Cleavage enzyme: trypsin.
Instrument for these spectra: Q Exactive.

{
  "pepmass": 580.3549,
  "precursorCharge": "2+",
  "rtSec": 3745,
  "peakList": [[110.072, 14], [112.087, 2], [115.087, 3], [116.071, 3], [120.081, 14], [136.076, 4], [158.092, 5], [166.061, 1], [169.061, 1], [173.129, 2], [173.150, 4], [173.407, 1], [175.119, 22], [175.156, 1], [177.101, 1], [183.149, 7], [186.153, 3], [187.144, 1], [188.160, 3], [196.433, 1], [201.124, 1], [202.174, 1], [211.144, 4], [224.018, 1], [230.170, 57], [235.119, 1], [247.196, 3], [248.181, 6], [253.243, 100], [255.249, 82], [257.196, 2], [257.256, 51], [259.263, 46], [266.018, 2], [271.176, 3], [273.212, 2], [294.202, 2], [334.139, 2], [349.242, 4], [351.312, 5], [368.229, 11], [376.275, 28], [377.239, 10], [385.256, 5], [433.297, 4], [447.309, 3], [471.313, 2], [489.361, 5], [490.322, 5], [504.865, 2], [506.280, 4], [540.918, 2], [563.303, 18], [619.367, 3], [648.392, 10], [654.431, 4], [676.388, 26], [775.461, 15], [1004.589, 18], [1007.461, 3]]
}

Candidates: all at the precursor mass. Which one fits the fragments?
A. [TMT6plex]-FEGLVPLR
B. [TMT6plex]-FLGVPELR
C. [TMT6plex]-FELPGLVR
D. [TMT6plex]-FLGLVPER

Answer: A
Counting the matched b and y ions gives 8 for A, 3 for B, 6 for C and 3 for D.

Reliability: 0.99
Peak identities: 175.119 y1 | 385.256 y3 | 654.431 y6 | 377.239 b1 | 506.280 b2 | 563.303 b3 | 676.388 b4 | 775.461 b5 | 158.092 y1-17 | 271.176 y2-17 | 368.229 y3-17 | 349.242 a1 | 648.392 a4 | 112.087 imm(R-17) | 120.081 imm(F) | 230.170 whole tag